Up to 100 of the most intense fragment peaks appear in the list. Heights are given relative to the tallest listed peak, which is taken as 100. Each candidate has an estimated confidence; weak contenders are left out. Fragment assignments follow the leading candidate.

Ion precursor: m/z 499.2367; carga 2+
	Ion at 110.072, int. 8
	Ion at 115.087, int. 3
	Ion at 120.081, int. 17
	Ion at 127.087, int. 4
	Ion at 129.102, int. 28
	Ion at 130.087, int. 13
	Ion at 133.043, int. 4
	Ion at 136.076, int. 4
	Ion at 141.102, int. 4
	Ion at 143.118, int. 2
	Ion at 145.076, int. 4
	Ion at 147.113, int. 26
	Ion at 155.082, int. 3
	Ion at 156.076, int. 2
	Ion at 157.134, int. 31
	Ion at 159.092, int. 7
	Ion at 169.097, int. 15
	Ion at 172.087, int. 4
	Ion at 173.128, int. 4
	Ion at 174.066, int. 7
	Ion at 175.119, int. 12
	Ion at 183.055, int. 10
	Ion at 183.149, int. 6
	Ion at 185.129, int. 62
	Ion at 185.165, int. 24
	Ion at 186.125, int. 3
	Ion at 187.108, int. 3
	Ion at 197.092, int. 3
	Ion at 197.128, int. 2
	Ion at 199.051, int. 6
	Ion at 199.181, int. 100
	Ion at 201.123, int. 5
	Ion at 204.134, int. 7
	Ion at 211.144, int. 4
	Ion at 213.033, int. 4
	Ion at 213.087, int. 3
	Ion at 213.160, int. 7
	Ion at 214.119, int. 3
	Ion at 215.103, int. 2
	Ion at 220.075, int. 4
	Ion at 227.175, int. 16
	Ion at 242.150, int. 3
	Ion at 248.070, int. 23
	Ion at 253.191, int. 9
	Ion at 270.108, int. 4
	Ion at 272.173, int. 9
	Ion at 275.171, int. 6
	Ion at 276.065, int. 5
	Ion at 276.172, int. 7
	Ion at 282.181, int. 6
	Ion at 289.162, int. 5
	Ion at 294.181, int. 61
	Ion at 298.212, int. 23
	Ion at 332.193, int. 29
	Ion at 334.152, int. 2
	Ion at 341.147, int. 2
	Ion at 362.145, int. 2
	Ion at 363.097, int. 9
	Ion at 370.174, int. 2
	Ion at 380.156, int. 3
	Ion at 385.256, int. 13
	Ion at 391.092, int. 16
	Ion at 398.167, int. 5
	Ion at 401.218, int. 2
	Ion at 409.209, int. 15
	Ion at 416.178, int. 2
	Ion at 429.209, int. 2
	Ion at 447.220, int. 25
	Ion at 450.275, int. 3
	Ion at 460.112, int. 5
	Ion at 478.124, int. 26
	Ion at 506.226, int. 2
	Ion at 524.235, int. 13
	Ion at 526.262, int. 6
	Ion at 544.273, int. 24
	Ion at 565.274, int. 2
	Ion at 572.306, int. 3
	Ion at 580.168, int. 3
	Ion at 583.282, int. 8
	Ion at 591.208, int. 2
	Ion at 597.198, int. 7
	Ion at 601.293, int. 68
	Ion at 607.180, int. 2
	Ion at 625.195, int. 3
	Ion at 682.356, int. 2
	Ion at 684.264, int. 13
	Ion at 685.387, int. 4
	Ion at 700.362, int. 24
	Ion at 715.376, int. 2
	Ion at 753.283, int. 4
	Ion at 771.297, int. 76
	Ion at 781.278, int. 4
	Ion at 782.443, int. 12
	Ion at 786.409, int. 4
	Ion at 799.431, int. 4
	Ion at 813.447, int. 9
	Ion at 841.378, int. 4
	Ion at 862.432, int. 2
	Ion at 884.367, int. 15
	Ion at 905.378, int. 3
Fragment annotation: immonium F = 120.081; y(1)-H2O = 129.102; y(1)-NH3 = 130.087; immonium C(cam) = 133.043; y(1) = 147.113; a(2) = 199.181; b(2) = 227.175; y(2)-H2O = 276.172; y(2) = 294.181; internal SC(+57.02)D = 363.097; internal C(+57.02)DD = 391.092; y(3) = 409.209; internal SC(+57.02)DD = 478.124; y(4)-H2O = 506.226; y(4) = 524.235; y(5) = 684.264; y(6)-H2O = 753.283; y(6) = 771.297
ID: LLSC(+57.02)DDFK (confident, 99%)
PTMs: carbamidomethylation on C4
Calculated monoisotopic mass: 996.4586 Da
Error: +0.2 ppm
Bond coverage: 6 of 7
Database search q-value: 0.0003
Precursor neutral mass: 996.459 Da
Residues whose order the peaks leave open: none

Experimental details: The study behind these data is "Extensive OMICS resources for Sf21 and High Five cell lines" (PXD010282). Species in the dataset: Spodoptera frugiperda and Trichoplusia ni. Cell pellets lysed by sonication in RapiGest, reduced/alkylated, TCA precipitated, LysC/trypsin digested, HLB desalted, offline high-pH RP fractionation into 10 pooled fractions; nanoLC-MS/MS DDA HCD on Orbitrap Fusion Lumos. Experimental condition: strain: Sf21; material: cells; extract: tryptic peptides, high pH reversed-phase prefractionated; method: MaxQuant Andromeda peak list, HCD FTMS. Digested with trypsin. Fragment peaks have been charge-reduced to 1+ wherever their charge could be determined.